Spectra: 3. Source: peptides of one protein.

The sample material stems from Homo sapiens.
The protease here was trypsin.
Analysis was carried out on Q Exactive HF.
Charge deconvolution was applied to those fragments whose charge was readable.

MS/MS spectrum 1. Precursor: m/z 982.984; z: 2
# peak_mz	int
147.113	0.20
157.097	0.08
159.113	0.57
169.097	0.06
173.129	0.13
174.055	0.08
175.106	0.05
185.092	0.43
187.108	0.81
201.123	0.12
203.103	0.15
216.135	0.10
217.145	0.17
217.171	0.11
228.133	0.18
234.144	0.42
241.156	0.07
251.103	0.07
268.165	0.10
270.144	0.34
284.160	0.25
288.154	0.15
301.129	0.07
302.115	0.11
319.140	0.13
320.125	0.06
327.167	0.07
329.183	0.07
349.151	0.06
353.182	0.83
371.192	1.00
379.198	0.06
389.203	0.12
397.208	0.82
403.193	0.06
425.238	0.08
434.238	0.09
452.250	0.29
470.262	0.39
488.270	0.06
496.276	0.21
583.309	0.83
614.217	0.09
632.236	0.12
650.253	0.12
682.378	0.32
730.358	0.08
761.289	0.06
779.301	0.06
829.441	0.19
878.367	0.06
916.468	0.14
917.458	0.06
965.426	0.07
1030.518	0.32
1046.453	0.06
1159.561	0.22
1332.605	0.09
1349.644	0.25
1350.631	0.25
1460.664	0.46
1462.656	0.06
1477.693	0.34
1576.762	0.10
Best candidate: SVTTVQW(kyn)ENSFVSVYSK (highly likely, 90%)
Peak assignments: 147.113: y1; 159.113: a2; 169.097: b2-H2O; 173.129: int. VT-CO; 175.106: int. TT-CO; 185.092: int. TT-H2O; 187.108: b2; 201.123: int. VT; 203.103: int. TT; 216.135: y2-H2O; 228.133: int. VQ; 234.144: y2; 251.103: int. YS; 270.144: b3-H2O; 288.154: b3; 302.115: int. W(kyn)E-H2O; 319.140: int. QW(kyn); 320.125: int. W(kyn)E; 329.183: int. TVQ; 349.151: int. NSF; 371.192: b4-H2O; 379.198: y3-H2O; 389.203: b4; 397.208: y3; 470.262: b5-H2O; 488.270: b5; 496.276: y4; 583.309: y5; 682.378: y6; 829.441: y7; 916.468: y8; 1030.518: y9; 1159.561: y10; 1332.605: y11-NH3; 1349.644: y11; 1460.664: y12-NH3; 1477.693: y12; 1576.762: y13

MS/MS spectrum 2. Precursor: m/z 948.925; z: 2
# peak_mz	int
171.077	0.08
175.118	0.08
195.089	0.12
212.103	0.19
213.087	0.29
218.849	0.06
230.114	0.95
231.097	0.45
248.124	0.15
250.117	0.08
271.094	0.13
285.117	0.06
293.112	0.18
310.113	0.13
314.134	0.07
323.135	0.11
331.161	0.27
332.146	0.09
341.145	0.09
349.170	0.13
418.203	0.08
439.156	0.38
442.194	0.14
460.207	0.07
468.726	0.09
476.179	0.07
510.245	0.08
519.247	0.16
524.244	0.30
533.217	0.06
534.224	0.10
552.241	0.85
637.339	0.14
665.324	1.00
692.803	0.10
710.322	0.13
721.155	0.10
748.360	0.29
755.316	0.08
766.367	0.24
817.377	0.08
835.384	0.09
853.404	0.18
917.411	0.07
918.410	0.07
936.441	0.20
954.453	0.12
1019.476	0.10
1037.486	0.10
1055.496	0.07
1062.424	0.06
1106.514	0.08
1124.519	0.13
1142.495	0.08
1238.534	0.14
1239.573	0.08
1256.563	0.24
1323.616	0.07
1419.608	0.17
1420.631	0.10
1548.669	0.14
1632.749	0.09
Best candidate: HGDEIITSTTSNYETQT (almost certain, 99%)
Peak assignments: 195.089: b2; 230.114: y2-H2O; 231.097: y2-NH3; 248.124: y2; 293.112: int. YE; 310.113: b3; 331.161: y3-H2O; 332.146: y3-NH3; 349.170: y3; 418.203: b8-H2O 2+; 439.156: b4; 460.207: y4-H2O; 468.726: b9-H2O 2+; 519.247: b10-H2O 2+; 524.244: a5; 534.224: b5-H2O; 552.241: b5; 665.324: b6; 710.322: b13 2+; 748.360: b7-H2O; 755.316: y6; 766.367: b7; 835.384: b8-H2O; 853.404: b8; 936.441: b9-H2O; 954.453: b9; 1037.486: b10-H2O; 1055.496: b10; 1124.519: b11-H2O; 1256.563: b12; 1548.669: b14

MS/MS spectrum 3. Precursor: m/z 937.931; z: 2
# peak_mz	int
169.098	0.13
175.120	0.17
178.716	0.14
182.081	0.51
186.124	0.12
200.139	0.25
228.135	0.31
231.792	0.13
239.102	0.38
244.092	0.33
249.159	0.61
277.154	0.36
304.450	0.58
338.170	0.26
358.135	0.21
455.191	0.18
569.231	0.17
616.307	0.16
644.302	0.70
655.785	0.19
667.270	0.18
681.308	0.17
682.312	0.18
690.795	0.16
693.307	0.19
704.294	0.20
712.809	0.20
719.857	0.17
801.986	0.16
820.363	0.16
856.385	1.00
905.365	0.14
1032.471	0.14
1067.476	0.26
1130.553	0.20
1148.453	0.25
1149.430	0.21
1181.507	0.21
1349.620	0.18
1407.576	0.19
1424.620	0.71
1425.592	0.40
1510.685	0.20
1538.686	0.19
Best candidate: YLTEHPDPNNENIVGY (almost certain, 99%)
Peak assignments: 182.081: y1; 200.139: int. NI-CO; 228.135: int. NI; 239.102: y2; 244.092: int. NE; 249.159: a2; 277.154: b2; 338.170: y3; 358.135: int. NNE; 455.191: int. PNNE; 569.231: int. PNNEN; 616.307: a5; 644.302: b5; 655.785: b11 2+; 667.270: int. PDPNNE; 682.312: int. PNNENI; 704.294: b12-NH3 2+; 712.809: b12 2+; 856.385: b7; 1067.476: b9; 1407.576: b12-NH3; 1424.620: b12

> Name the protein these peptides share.
Pre-mRNA-processing-splicing factor 8 (PRPF8, Q6P2Q9).